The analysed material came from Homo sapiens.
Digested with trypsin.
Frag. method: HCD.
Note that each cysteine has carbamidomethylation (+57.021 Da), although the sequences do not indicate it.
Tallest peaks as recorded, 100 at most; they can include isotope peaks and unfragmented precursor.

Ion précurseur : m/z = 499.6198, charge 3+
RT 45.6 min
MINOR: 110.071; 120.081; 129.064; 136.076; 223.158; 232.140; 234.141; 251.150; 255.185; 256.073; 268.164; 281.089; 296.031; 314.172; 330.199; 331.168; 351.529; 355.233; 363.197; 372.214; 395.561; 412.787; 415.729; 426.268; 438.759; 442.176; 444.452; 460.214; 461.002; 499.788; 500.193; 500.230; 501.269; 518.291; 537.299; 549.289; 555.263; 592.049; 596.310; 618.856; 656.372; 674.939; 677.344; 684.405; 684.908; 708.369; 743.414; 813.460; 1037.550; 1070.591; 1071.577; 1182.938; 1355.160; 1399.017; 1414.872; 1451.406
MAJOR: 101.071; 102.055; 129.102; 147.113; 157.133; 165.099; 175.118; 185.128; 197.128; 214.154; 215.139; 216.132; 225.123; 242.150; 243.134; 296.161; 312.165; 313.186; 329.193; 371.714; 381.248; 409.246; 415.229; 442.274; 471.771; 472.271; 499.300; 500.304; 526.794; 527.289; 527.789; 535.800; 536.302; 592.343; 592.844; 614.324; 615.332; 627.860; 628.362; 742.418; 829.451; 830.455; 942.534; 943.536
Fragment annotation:
y1	175.12
y2	232.14
y3	329.19
y3(2+)	165.10
y4	442.27
y6	614.32
y7	742.42
y7(2+)	371.71
y8	829.45
y8(2+)	415.23
y9	942.53
y9(2+)	471.77
y10	1070.59
y10(2+)	535.80
y11(2+)	592.34
y12(2+)	627.86
y13(2+)	684.41
b2	243.13
b3	314.17
y3-NH3	312.17
y6-H2O	596.31
y7-NH3(2+)	363.20
y10-H2O(2+)	526.79
y10-NH3(2+)	527.29
y12-H2O(2+)	618.86
b2-H2O	225.12
b3-H2O	296.16
b4-H2O	409.25
a1	102.06
a2	215.14
internal-LA-CO	157.13
internal-LA	185.13
internal-IQ-CO	214.15
internal-SK	216.13
internal-IQ	242.15
internal-GLP	268.16
internal-AIQ	313.19
internal-IQI	355.23
internal-LAIQ	426.27
immonium Q	101.07
y3 isotope	330.20
y7(2+) isotope	372.21
y8(2+) isotope	415.73
y9(2+) isotope	472.27
y10-NH3(2+) isotope	527.79
y10(2+) isotope	536.30
y11(2+) isotope	592.84
y6 isotope	615.33
y12(2+) isotope	628.36
y13(2+) isotope	684.91
y8 isotope	830.46
y9 isotope	943.54
Top hit: ELAIQISKDGLPGR (0.99)
PTMs: none; Explained intensity: 77%; Backbone bonds with an ion: 12 of 13; From protein: Integrin alpha-1 (ITGA1, P56199); Position in protein: 1126-1139; Observed mass: 1495.838 Da